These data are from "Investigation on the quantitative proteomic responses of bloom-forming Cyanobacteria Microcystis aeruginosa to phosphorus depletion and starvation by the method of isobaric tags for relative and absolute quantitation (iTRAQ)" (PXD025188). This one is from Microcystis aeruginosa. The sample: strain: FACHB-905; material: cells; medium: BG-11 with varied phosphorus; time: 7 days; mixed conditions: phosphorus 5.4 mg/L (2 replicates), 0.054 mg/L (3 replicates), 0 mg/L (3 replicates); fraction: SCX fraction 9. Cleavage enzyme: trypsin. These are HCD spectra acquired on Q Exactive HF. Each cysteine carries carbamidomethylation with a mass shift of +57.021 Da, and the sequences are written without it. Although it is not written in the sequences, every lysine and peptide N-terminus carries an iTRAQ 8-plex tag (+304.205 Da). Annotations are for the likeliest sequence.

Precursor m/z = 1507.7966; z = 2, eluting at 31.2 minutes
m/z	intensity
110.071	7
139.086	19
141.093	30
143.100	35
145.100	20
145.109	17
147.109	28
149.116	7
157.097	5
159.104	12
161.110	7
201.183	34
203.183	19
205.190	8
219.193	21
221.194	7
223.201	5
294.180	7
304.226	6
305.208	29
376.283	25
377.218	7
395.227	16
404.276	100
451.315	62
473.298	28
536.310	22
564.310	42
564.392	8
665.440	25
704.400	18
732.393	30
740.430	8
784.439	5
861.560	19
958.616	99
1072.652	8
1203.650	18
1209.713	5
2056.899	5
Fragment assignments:
404.276  b1
958.616  y6
451.315  y1
564.310  b2
732.393  b4
305.208  cleaved tag
665.440  y3
376.283  a1
536.310  a2
861.560  y5
704.400  a4
395.227  int PPVT
1072.652  y7
564.392  y2
110.071  imm. H
294.180  int PPV
1209.713  y8
Call: VCPAPCEGSCVLGIHNPPVTIK selected as M+1, probability 90%
Molecular formula: C117[13C]14H217N35[15N]2O37S3; Share of listed intensity explained: 60%; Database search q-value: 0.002; Taxon: Microcystis aeruginosa; Observed mass: 3013.579 Da (M+1 peak)